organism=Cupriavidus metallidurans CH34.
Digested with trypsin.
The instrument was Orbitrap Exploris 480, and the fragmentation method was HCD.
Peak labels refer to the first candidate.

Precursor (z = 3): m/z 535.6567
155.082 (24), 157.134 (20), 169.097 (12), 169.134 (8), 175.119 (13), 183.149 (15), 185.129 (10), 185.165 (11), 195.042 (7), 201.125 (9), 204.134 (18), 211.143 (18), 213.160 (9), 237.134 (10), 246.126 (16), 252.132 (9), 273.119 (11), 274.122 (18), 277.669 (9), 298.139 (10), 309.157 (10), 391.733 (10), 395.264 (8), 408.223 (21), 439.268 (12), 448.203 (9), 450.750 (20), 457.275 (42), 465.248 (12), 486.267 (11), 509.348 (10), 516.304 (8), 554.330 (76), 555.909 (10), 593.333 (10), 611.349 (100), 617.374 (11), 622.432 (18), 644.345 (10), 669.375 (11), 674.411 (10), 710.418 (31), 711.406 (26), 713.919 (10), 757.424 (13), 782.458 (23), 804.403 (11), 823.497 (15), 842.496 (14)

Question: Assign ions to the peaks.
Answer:
ion	m/z
y2 +GK	204.134
y5 +PGV	457.275
y6 +P	554.330
y6^2	277.669
y7 +G	611.349
y8 +V	710.418
y9 +L	823.497
b5	509.348
b6 +L	622.432
b7 +C(+57.02)	782.458
b7^2	391.733
b2-17	211.143
b8-18^2	439.268
int GP	155.082
int AP	169.097
int LV-28	185.165
int LV	213.160
int LC(+57.02)-28	246.126
int GPP	252.132
int LC(+57.02)	274.122
int GPPG	309.157
int APIL	395.264
int PPGVG	408.223

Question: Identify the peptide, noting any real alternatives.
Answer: VKAPILC(+57.02)LVGPPGVGK
Posterior probability: 99%

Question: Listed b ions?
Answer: b5, b6 and b7.

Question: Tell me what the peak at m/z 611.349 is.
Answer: Ion: y7. m/z: 611.349. Corresponds to the last 7 residues (GPPGVGK), charge 1+.

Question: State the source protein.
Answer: Lon protease (lon, Q1LM64), residues 349 to 364.